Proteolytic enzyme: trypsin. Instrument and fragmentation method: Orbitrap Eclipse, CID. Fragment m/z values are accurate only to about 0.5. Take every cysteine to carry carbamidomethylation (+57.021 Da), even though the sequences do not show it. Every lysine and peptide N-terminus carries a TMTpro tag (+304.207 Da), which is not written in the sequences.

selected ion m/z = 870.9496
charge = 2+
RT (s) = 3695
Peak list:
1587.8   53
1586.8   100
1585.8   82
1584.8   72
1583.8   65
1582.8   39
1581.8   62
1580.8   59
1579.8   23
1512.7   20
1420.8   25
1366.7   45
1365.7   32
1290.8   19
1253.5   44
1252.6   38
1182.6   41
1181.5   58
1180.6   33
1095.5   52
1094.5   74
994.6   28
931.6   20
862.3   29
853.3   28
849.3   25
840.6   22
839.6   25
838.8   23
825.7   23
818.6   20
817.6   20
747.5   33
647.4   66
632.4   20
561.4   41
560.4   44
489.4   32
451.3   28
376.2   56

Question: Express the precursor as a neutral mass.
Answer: Taking the proton mass 1.00728 off the m/z and then multiplying by 2 gives 1739.885 Da.

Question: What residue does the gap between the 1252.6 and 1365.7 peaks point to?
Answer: The observed gap, 113.1, agrees with the residue mass of leucine or isoleucine (L/I), 113.1.

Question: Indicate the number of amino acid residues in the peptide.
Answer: A total of 13 residues.

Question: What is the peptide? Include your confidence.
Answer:
  ALASPGSCLEEFR (prob. 99%)

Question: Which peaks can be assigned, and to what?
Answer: b1 376.2; y3 451.3; b2 489.4; b3 560.4; b4 647.4; y6 853.3; prec-H2O 2+ 862.3; y9 1094.5; y9 iso1 1095.5; y10 1181.5; y10 iso1 1182.6; y11 1252.6; b10 1290.8; y12 1365.7

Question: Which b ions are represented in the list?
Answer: b1, b2, b3, b4 and b10.

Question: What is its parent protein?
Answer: Collagen alpha-1(IV) chain (COL4A1, P02462), residues 1597 to 1609; it is shared, with other genes numbering 2.

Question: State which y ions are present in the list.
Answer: y3, y6, y9, y10, y11 and y12.